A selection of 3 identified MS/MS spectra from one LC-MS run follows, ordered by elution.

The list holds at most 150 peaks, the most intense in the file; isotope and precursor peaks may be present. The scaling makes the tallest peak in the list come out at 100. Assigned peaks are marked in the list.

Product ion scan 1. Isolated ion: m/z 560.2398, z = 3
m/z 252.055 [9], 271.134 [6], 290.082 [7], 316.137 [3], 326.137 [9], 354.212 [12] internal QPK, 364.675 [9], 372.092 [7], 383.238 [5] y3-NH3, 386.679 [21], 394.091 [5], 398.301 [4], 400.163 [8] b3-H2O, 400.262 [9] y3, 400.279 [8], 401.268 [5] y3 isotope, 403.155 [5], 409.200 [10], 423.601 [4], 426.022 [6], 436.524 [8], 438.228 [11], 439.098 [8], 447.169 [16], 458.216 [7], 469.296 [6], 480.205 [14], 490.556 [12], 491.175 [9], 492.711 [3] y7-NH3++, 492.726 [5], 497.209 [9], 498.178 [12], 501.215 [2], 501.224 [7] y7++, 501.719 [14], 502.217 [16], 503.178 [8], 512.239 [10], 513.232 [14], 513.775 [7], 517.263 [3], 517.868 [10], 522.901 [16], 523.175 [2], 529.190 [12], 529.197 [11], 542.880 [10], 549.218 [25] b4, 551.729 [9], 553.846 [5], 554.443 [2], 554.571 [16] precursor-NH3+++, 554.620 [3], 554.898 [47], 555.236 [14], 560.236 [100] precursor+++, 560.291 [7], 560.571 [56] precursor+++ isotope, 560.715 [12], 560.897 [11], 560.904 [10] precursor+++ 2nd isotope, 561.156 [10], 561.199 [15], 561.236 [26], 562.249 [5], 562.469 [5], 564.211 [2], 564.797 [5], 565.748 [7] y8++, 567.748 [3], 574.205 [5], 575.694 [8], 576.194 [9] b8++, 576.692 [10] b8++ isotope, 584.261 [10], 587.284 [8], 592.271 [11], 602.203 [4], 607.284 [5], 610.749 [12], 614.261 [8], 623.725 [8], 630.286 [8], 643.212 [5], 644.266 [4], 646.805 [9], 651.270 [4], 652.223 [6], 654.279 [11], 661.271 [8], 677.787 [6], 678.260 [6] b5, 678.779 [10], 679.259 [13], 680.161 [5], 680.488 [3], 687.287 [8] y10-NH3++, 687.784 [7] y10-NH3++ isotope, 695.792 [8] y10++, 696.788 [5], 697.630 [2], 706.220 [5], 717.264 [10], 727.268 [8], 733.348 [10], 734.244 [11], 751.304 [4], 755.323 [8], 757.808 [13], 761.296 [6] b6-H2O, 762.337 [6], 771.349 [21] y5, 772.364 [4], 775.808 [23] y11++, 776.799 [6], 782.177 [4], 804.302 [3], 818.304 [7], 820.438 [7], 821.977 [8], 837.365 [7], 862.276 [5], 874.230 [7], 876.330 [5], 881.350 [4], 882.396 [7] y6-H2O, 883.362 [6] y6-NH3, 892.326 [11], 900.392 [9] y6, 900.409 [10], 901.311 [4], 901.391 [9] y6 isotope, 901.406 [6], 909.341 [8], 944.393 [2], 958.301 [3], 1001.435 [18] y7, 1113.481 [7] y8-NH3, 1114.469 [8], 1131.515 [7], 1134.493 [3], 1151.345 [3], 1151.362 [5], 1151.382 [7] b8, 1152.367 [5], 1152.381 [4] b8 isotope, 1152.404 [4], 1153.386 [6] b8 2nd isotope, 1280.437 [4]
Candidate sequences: {"KC[+57.0215]EMETEY[+79.9663]QPKR": "99%"}
Formula: C66H108N19O26PS2
Precursor mass error: +5.0 ppm
Protein match: PPP2R1A-PPP2R2A-interacting phosphatase regulator 1 (PABIR1, Q96E09)

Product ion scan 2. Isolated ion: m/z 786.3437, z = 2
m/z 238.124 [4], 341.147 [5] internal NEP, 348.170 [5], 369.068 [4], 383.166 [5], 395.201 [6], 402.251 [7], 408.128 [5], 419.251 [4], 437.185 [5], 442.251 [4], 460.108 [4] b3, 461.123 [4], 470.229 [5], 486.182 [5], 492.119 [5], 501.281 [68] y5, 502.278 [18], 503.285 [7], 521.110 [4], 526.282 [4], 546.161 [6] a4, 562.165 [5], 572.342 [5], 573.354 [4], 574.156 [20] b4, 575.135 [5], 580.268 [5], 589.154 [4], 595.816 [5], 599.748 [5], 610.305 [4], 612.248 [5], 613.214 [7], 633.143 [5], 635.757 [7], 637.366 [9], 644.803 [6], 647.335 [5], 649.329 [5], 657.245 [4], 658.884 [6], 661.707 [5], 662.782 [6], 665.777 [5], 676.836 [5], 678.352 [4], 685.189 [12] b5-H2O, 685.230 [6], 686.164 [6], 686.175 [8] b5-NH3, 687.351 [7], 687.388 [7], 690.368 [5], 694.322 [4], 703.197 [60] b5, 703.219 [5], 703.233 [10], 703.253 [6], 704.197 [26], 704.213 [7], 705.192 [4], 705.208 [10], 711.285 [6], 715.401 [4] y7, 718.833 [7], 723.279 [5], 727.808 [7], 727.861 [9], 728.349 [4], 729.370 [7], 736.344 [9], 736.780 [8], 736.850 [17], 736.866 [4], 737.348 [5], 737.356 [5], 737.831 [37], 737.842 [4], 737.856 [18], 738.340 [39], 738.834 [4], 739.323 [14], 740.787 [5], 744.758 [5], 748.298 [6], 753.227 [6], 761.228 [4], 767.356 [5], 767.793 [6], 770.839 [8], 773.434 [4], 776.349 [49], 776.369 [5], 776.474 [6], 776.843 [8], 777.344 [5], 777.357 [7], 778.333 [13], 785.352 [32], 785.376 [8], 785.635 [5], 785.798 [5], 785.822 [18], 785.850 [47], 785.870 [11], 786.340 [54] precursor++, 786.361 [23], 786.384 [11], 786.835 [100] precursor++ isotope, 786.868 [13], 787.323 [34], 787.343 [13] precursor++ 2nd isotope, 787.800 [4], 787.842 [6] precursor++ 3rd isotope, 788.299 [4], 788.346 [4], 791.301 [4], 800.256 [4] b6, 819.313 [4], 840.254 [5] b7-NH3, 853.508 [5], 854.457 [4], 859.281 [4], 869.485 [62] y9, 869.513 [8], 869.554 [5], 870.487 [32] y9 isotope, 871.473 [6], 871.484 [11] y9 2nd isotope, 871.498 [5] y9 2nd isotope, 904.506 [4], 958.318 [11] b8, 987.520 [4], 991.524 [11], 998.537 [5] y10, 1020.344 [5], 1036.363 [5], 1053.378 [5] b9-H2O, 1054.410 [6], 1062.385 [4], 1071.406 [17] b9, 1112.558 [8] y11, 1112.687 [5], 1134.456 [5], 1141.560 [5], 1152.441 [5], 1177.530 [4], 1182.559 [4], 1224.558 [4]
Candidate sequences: {"TDY[+79.9663]NEPGTIPSAAR": "90%"}
Formula: C63H99N18O27P
Precursor mass error: +4.1 ppm
Protein match: Msx2-interacting protein (SPEN, Q96T58)

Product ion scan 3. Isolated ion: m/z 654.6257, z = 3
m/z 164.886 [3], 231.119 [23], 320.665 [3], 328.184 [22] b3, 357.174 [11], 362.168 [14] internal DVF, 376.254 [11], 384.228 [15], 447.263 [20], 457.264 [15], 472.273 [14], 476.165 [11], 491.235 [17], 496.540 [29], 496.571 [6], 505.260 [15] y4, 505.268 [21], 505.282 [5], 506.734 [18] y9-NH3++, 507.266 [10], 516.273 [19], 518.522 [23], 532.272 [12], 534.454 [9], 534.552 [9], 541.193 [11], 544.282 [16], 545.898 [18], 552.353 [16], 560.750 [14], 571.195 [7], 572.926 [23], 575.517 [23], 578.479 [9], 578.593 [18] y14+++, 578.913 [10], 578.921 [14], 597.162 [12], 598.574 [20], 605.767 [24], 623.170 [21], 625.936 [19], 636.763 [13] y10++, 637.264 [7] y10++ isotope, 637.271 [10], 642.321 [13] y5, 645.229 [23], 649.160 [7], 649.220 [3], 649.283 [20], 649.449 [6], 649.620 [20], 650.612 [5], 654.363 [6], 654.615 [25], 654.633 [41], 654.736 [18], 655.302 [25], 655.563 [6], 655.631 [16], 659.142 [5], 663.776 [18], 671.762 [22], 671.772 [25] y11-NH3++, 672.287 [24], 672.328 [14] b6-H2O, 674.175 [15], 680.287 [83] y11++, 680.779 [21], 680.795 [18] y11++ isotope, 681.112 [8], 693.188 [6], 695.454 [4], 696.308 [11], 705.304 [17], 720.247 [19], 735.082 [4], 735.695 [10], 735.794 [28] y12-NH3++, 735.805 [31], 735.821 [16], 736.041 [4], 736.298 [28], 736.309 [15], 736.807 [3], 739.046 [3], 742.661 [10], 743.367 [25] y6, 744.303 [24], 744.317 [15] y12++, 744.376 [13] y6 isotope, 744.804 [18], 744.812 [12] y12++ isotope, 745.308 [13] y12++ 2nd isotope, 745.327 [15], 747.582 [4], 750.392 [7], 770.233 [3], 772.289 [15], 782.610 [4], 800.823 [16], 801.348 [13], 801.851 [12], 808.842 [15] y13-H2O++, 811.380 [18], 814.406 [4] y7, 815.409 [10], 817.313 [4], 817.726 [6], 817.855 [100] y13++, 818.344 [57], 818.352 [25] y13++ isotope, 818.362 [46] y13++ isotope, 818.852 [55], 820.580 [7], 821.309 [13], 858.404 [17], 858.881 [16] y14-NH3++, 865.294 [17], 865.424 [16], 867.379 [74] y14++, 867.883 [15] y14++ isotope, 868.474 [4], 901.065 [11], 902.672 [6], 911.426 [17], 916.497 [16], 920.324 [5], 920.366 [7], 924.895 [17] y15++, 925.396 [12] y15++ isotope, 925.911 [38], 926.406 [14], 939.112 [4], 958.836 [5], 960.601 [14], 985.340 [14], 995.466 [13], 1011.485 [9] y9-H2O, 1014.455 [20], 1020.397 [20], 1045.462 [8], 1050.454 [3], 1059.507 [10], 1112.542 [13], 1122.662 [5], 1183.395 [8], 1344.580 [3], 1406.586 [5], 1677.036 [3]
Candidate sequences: {"LDVFQSY[+79.9663]QSATHEQTK": "98%"}
Formula: C82H125N22O32P
Precursor mass error: -0.8 ppm
Protein match: Golgin subfamily A member 4 (GOLGA4, Q13439)

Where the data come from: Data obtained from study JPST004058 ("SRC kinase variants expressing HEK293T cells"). Material from Homo sapiens was analysed. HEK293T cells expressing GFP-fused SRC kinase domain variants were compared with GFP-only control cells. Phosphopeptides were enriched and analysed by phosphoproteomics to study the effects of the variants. Conditions of this sample: strain: HEK293T; material: cell lysate; extract: TiO2 phosphopeptide enrichment. Proteolysis was carried out with trypsin.